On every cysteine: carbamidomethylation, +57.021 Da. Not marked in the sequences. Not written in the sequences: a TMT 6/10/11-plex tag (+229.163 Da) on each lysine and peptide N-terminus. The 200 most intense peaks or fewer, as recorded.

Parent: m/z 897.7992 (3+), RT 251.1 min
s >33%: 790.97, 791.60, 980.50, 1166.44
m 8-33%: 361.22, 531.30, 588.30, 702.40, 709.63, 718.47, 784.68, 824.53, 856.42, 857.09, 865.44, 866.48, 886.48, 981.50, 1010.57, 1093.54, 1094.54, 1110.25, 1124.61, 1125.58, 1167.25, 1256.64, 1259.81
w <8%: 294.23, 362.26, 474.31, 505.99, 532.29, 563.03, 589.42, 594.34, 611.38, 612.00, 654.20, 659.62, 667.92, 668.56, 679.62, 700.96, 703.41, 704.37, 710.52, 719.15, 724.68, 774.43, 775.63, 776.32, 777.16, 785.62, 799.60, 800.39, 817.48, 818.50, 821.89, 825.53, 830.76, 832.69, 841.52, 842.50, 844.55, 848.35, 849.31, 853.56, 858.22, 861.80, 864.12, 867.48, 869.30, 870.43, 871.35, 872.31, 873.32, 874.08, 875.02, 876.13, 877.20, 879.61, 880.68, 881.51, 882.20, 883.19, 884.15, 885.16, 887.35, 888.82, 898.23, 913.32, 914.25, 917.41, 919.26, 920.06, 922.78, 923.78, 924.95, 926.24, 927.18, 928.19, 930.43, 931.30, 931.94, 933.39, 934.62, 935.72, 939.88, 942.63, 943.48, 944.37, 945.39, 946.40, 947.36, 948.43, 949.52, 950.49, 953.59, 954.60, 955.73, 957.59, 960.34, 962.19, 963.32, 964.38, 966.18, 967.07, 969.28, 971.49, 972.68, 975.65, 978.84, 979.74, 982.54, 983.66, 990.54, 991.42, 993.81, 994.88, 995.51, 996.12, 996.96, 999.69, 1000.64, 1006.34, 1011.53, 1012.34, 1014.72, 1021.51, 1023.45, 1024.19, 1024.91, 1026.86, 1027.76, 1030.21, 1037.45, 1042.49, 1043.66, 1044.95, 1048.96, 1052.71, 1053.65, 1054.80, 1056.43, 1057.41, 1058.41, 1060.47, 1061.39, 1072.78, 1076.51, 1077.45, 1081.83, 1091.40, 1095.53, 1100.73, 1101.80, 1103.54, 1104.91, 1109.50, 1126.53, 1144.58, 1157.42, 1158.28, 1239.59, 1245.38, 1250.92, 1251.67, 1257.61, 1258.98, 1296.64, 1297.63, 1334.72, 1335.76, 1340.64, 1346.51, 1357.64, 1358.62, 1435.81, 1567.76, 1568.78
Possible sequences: {"GPFPPVWNPITYLDYNNLWR": "99%"}
Modified residues: only the fixed ones | Calculated mass: 2690.3848 Da | Bond coverage: 13 of 19 | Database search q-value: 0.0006 | Protein: Amine oxidase [flavin-containing] B (Maob, P19643) | Order not shown by the fragments: G1-F3, P4-V6, P9-I10, W19-R20
Peak identities: 361.22 y(2) | 362.26 y(2) isotope | 474.31 y(3) | 531.30 b(3) | 532.29 b(3) isotope | 588.30 y(4) | 589.42 y(4) isotope | 702.40 y(5) | 703.41 y(5) isotope | 709.63 b(11)-H2O 2+ | 718.47 b(11) 2+ | 784.68 y(12) 2+ | 790.97 b(12)-H2O 2+ | 824.53 b(6) | 825.53 b(6) isotope | 856.42 b(13) 2+ | 865.44 y(6) | 866.48 y(6) isotope | 980.50 y(7) | 981.50 y(7) isotope | 1010.57 b(7) | 1011.53 b(7) isotope | 1093.54 y(8) | 1094.54 y(8) isotope | 1124.61 b(8) | 1125.58 b(8) isotope | 1166.44 b(18) 2+ | 1256.64 y(9) | 1257.61 y(9) isotope | 1334.72 b(10) | 1335.76 b(10) isotope | 1357.64 y(10) | 1358.62 y(10) isotope | 1435.81 b(11) | 1567.76 y(12) | 1568.78 y(12) isotope

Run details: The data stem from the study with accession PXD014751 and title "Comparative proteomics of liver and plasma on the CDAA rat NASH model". The sample under study is from Rattus norvegicus. Recorded for this sample: strain: Han Wistar (RjHan:WI); time: 12 weeks on diet; diet: CDAA and CSAA animals mixed in one TMT plex. Enzymatic digestion was performed using trypsin. Instrument: Orbitrap Fusion Lumos, CID. Low-resolution MS/MS; allow 0.5 m/z on fragment masses.